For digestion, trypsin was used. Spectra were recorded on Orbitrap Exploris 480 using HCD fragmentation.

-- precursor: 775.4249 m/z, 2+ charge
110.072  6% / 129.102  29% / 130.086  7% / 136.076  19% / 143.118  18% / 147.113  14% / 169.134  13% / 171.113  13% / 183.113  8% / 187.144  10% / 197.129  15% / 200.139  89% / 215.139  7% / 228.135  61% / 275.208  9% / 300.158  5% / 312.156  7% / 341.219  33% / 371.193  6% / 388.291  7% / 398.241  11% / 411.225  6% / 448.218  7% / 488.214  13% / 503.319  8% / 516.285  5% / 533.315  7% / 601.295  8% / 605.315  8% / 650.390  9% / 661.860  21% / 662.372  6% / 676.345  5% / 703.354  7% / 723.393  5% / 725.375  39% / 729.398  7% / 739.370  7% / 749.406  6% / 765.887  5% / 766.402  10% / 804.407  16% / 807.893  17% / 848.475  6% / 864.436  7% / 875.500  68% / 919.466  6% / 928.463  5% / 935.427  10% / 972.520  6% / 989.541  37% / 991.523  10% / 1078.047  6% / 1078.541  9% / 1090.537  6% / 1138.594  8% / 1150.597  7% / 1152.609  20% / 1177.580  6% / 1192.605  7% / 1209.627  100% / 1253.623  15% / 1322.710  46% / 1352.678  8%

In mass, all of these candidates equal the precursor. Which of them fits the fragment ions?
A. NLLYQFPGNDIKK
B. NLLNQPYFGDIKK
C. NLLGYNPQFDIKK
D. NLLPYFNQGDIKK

Candidate C.

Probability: 0.99
Peak annotations:
y1-H2O	129.102
y1-NH3	130.086
immonium Y	136.076
internal-LG-CO	143.118
y1	147.113
internal-LG	171.113
a2	200.139
b2	228.135
y2	275.208
b3	341.219
y3	388.291
b4	398.241
internal-LGYN	448.218
internal-PQFD	488.214
y4	503.319
internal-PQFDI	601.295
y10^2	605.315
y5	650.390
y11^2	661.860
internal-PQFDIK	729.398
y7	875.500
y8-NH3	972.520
y8	989.541
y9	1152.609
y10-NH3	1192.605
y10	1209.627
y11	1322.710